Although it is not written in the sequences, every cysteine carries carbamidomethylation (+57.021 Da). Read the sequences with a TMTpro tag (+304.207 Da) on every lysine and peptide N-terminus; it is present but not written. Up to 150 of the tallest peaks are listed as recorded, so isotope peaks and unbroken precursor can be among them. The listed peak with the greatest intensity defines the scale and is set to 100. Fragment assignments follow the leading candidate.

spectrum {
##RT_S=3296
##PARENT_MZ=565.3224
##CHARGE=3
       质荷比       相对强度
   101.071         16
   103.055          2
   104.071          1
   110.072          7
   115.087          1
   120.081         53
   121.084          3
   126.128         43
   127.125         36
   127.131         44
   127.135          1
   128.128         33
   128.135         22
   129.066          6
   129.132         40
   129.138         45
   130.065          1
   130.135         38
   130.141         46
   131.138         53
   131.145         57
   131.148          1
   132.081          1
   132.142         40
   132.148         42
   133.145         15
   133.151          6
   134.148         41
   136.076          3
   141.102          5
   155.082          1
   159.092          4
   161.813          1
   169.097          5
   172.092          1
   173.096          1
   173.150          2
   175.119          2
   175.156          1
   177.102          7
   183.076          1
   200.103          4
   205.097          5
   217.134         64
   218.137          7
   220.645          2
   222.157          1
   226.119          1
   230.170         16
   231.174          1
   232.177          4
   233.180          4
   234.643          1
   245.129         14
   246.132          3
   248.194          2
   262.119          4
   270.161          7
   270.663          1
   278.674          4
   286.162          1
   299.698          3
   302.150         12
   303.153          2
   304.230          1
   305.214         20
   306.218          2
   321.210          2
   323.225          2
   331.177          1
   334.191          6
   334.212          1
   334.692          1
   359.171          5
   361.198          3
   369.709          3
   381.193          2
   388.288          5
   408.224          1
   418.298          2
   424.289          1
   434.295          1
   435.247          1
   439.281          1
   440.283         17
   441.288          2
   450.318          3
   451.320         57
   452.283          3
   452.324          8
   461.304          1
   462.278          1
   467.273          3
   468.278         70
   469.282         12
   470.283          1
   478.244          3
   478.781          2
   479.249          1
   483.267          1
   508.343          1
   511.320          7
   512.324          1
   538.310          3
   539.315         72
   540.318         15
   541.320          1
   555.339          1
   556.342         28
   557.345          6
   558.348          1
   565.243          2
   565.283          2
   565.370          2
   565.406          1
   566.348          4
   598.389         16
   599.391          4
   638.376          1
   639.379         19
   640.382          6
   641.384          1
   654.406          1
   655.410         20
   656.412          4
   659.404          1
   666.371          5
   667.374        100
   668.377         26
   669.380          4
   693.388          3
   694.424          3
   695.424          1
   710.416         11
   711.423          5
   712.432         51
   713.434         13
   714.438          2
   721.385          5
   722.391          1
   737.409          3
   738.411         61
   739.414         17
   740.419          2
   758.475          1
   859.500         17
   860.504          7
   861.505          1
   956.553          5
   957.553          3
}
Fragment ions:
451.320 y1
598.389 y2
299.698 y2++
655.410 y3
712.432 y4
859.500 y5
956.553 y6
478.781 y6++
468.278 b1
539.315 b2
667.374 b3
738.411 b4
434.295 y1-NH3
694.424 y4-H2O
721.385 b4-NH3
440.283 a1
511.320 a2
639.379 a3
710.416 a4
141.102 int AP-CO
169.097 int AP
177.102 int FG-CO
200.103 int AQ
205.097 int FG
217.134 int PF-CO
245.129 int PF
262.119 int FGG
302.150 int PFG
359.171 int PFGG
101.071 Imm-Q
120.081 Imm-F
136.076 Imm-Y
305.214 intact tag
126.128 reporter
127.125 reporter
127.131 reporter
127.135 reporter
128.128 reporter
128.135 reporter
129.132 reporter
129.138 reporter
130.135 reporter
130.141 reporter
131.138 reporter
131.145 reporter
131.148 reporter
132.142 reporter
132.148 reporter
133.145 reporter
133.151 reporter
134.148 reporter
121.084 Imm-F isotope
218.137 int PF-CO isotope
246.132 int PF isotope
303.153 int PFG isotope
306.218 intact tag isotope
441.288 a1 isotope
452.324 y1 isotope
469.282 b1 isotope
470.283 b1 2nd isotope
512.324 a2 isotope
540.318 b2 isotope
541.320 b2 2nd isotope
599.391 y2 isotope
640.382 a3 isotope
641.384 a3 2nd isotope
656.412 y3 isotope
668.377 b3 isotope
669.380 b3 2nd isotope
695.424 y4-H2O isotope
711.423 a4 isotope
713.434 y4 isotope
714.438 y4 2nd isotope
722.391 b4-NH3 isotope
739.414 b4 isotope
740.419 b4 2nd isotope
860.504 y5 isotope
861.505 y5 2nd isotope
957.553 y6 isotope
Putative peptide: YAQAPFGGFK, probability 99%
Mass error: -1.8 ppm | Share of listed intensity explained: 89% | Bond coverage: 9 of 9 | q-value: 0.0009 | Source protein: Retinaldehyde dehydrogenase 3 (ALDH1A3, P47895) | Residues: 472-481 | Precursor neutral mass: 1692.945 Da

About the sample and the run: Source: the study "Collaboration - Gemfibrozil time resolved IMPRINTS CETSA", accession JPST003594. This sample is of Homo sapiens origin. Time-resolved IMPRINTS-CETSA (thermal shift proteomics) study of PC3 prostate cancer cells treated with 1 mM gemfibrozil, to find proteins whose thermal stability changes over time after treatment. DMSO control and four treatment times (30 min, 2 h, 6 h, 12 h) in three biological replicates were TMT16-multiplexed per heating temperature and fractionated before LC-MS. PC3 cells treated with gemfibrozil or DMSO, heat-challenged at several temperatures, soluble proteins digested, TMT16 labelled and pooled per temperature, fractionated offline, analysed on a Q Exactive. The proteins underwent trypsin digestion. Instrument = Q Exactive; fragmentation = HCD.